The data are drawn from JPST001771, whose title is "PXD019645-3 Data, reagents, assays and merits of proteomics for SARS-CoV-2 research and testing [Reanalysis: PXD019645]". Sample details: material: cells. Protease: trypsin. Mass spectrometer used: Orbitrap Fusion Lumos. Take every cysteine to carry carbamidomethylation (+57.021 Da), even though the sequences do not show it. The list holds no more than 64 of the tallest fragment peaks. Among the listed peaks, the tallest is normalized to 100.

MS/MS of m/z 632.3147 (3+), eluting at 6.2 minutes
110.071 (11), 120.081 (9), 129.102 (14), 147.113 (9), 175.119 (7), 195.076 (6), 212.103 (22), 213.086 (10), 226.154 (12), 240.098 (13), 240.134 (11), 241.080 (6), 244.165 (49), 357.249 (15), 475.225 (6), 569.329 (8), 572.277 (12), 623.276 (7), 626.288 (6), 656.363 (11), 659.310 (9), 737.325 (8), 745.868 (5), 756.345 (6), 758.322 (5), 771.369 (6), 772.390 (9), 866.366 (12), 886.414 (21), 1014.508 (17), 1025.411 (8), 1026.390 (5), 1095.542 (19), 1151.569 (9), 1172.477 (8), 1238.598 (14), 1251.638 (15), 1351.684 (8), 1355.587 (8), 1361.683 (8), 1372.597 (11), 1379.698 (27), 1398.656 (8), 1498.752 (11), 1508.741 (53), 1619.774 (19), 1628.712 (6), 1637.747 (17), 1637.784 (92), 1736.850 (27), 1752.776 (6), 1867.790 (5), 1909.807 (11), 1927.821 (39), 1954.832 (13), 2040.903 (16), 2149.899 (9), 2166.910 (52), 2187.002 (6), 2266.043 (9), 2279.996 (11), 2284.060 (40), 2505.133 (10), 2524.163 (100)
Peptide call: GTVEEQRPPELSPGAGDR [0.99]
Mods: none
Elemental formula: C78H127N25O30
Theoretical neutral mass: 1893.9181 Da
Bonds covered: 11 of 17
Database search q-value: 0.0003
Measured neutral mass: 1893.922 Da
Residues the ladder does not order: G1-T2, P8-E10, G14-D17
What each peak is: {"y1": 175.12, "y5": 475.23, "y6": 572.28, "y7": 659.31, "y8": 772.39, "y11": 1095.54, "y12": 1251.64, "y13": 1379.70, "y14": 1508.74, "y15": 1637.78, "y16": 1736.85, "y13-H2O": 1361.68, "y14-H2O++": 745.87, "y15-H2O": 1619.77, "b3-H2O": 240.13}